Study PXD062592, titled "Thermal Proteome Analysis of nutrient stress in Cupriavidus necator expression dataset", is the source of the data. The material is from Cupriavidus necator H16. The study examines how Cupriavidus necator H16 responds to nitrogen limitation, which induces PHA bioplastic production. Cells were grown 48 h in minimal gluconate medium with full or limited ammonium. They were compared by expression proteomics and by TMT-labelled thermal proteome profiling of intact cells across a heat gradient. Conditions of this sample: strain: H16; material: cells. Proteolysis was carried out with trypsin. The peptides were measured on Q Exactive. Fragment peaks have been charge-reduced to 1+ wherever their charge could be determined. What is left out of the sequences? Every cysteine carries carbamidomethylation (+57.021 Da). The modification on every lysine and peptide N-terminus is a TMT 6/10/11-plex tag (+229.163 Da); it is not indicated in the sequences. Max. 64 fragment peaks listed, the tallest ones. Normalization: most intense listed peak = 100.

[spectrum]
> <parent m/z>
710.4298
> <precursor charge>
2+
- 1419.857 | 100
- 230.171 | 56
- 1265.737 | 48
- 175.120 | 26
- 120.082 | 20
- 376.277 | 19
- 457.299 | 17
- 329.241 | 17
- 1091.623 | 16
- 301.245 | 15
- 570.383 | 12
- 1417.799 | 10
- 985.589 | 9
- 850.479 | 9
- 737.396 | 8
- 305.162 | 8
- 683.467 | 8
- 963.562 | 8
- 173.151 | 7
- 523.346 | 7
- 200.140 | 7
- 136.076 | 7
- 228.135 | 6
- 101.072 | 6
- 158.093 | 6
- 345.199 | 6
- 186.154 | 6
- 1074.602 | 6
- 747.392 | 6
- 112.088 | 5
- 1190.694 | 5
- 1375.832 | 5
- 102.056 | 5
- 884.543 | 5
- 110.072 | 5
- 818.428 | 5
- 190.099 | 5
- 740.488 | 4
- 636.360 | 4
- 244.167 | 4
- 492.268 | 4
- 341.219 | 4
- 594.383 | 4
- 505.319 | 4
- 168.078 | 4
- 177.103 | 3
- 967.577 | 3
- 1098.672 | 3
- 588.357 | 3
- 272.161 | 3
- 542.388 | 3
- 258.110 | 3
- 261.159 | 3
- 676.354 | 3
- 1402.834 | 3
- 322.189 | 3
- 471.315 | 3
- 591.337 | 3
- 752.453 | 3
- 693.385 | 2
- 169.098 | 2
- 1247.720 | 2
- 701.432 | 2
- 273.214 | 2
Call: VQLLGSGTIFR
Certainty: 99%
Modified residues: only the fixed ones; Theoretical neutral mass: 1418.8448 Da; Mass error: +0.1 ppm; Intensity explained: 63%; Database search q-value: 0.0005; Protein match: Pyruvate dehydrogenase E1 component (pdhA, Q59097); Location: 734-744; Protein's organism: Cupriavidus necator
Labelled peaks: immonium Q at 101.072; immonium R-NH3 at 112.088; immonium F at 120.082; y1-NH3+ at 158.093; y1+ at 175.120; intact tag at 230.171; internal-GTI at 272.161; a1+ at 301.245; y2-NH3+ at 305.162; y2+ at 322.189; b1+ at 329.241; b2+ at 457.299; a3+ at 542.388; b3+ at 570.383; b4+ at 683.467; p-H2O++ at 701.432; y7+ at 737.396; b5+ at 740.488; y8+ at 850.479; b7+ at 884.543; y9+ at 963.562; b8-H2O+ at 967.577; b8+ at 985.589; y10-NH3+ at 1074.602; y10+ at 1091.623; b9+ at 1098.672; p+ at 1419.857